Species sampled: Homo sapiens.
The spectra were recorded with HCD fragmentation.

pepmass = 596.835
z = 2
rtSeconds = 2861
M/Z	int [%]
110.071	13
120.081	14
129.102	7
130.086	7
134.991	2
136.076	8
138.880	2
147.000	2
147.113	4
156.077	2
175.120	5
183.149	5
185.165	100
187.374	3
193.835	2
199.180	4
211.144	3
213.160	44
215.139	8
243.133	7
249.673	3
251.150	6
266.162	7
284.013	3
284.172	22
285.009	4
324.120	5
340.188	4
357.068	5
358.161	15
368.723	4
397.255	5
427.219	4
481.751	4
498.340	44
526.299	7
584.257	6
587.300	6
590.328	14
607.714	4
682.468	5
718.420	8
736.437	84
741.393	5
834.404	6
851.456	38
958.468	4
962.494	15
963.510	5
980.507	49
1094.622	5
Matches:
  VLEDPLELHK 0.99
PTMs: none
Chemical formula: C54H89N13O17
Cleavages seen: 7 of 9
Protein's organism: Homo sapiens
Order not shown by the fragments: V1-L2, P5-L6
Fragment assignments: immonium H 110.07; y1-H2O+ 129.10; y1-NH3+ 130.09; y1+ 147.11; int. PL-CO 183.15; a2+ 185.17; int. PL 211.14; b2+ 213.16; int. LE-CO 215.14; int. LE 243.13; int. LH 251.15; y2-H2O+ 266.16; y2+ 284.17; int. PLE 340.19; int. LED 358.16; y6++ 368.72; y3+ 397.26; y8-H2O++ 481.75; y4+ 526.30; int. PLELH 590.33; y6-H2O+ 718.42; y6+ 736.44; y7+ 851.46; y8-H2O+ 962.49; y8+ 980.51